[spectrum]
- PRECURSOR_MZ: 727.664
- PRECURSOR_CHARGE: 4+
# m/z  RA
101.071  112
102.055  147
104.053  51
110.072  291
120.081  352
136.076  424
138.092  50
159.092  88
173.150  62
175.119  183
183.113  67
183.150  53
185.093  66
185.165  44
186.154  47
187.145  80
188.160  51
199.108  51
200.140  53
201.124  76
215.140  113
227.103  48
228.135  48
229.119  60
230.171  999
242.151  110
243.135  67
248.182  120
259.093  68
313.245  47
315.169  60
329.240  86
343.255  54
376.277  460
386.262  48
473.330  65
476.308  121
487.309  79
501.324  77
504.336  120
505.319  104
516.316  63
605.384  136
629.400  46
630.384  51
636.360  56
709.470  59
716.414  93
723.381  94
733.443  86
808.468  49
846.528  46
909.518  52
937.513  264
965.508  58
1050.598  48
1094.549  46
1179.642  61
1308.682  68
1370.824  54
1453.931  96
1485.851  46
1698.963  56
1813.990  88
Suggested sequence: LTPRPTAAELEEVLQVNSLIQTQK[TMT6plex]
Match confidence: 99%
Modified residues: a TMT 6/10/11-plex tag on K24
Chemical formula: C125[13C]4H220N33[15N]O41
Matched intensity: 44%
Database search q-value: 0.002
Protein match: Extended synaptotagmin-1 (ESYT1, Q9BSJ8)
Protein's organism: Homo sapiens
Precursor neutral mass: 2906.627 Da
Residues the ladder does not order: L1-T2, P3-A8, V13-Q15, V16-L19
Peak identities: 101.071: imm Q | 102.055: imm E | 187.145: a(2) | 215.140: b(2) | 230.171: tag ion | 315.169: int(NSL) | 376.277: y(1) | 487.309: y(2)-NH3 | 504.336: y(2) | 605.384: y(3) | 630.384: y(9)++ | 716.414: y(4)-NH3 | 733.443: y(4) | 808.468: b(8) | 846.528: y(5) | 909.518: a(9) | 937.513: b(9) | 1050.598: b(10) | 1179.642: b(11) | 1308.682: b(12)

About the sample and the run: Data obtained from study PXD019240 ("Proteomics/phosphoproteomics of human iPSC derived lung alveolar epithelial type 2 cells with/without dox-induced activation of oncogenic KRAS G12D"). This sample is of Homo sapiens origin. Sample details: strain: iPSC line with NKX2-1 GFP and SFTPC tdTomato reporters; material: iPSC-derived alveolar epithelial type 2 cells; genotype: doxycycline-inducible KRAS G12D in AAVS1; extract: whole proteome; tmt mix: doxycycline vs vehicle. The proteins were cleaved with trypsin. The data come from Q Exactive HF-X. Note that fragments of known charge are reported as if singly charged.